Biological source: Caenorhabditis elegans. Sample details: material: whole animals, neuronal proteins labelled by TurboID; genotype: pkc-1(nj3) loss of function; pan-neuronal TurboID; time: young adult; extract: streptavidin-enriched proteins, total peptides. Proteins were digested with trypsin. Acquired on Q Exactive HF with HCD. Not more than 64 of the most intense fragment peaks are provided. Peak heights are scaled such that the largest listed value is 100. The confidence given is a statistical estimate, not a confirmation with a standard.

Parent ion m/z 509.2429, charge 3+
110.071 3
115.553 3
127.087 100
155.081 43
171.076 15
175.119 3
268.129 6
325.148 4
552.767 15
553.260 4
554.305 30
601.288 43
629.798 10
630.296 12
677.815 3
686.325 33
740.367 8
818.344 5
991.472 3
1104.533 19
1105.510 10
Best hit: GPP(ox)GPP(ox)GGHGEPGPAGR (90%)
Mods: oxidation on P3 and oxidation on P6
Chemical formula: C64H96N22O22
Calculated mass: 1524.7070 Da
Precursor error: -0.1 ppm
Cleavages seen: 8 of 16
Protein match: Nematode cuticle collagen N-terminal domain-containing protein (col-20, P91249)
Residues the ladder does not order: G1-P2, G7-H9, G10-E11, P12-G16
Peak identities: y(1)+ (175.12) | y(6)+ (554.31) | y(8)+ (740.37) | y(11)+ (991.47) | y(12)++ (552.77) | y(13)++ (601.29) | y(14)++ (629.80) | y(15)++ (686.33) | b(2)+ (155.08) | b(3)+ (268.13) | b(4)+ (325.15) | y(15)-NH3++ (677.82) | a(2)+ (127.09) | internal P(ox)G (171.08) | immonium H (110.07) | y(14)++ 13C (630.30)